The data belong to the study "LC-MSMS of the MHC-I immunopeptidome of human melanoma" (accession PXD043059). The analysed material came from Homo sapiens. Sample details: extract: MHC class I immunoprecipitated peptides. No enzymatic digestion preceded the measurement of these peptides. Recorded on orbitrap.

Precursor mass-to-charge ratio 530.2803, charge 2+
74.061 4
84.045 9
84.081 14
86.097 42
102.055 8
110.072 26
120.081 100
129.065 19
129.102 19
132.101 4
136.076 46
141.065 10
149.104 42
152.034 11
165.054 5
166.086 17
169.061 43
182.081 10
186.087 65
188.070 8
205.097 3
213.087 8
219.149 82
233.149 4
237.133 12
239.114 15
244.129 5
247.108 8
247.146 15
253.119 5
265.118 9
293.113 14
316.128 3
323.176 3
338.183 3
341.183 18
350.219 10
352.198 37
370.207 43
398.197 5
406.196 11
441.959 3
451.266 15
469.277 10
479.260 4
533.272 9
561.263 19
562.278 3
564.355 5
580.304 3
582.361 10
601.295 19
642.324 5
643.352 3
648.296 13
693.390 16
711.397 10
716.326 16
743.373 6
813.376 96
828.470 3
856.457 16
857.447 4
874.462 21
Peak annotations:
mz,ion
132.10,y1 +L
233.15,y2 +T
370.21,y3 +H
469.28,y4 +V
582.36,y5 +L
711.40,y6 +E
874.46,y7 +Y
186.09,b2 +GQ
352.20,y3-H2O
451.27,y4-H2O
564.36,y5-H2O
693.39,y6-H2O
856.46,y7-H2O
169.06,b2-NH3
338.18,internal-VHT
350.22,internal-LVH
406.20,internal-YEL
479.26,internal-ELVH
74.06,imm T
84.05,imm E-H2O
86.10,imm L/I
102.06,imm E
110.07,imm H
136.08,imm Y
ID: GQYELVHTL
Match confidence: 99%
Lower-ranked matches: none found
Modified residues: none
Theoretical neutral mass: 1058.5397 Da
Precursor mass error: +6.0 ppm
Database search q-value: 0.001
Source protein: Dual serine/threonine and tyrosine protein kinase (DSTYK, Q6XUX3)
Position in protein: 169-177
Protein's organism: Homo sapiens
Stretches of unproven order: G1-Q2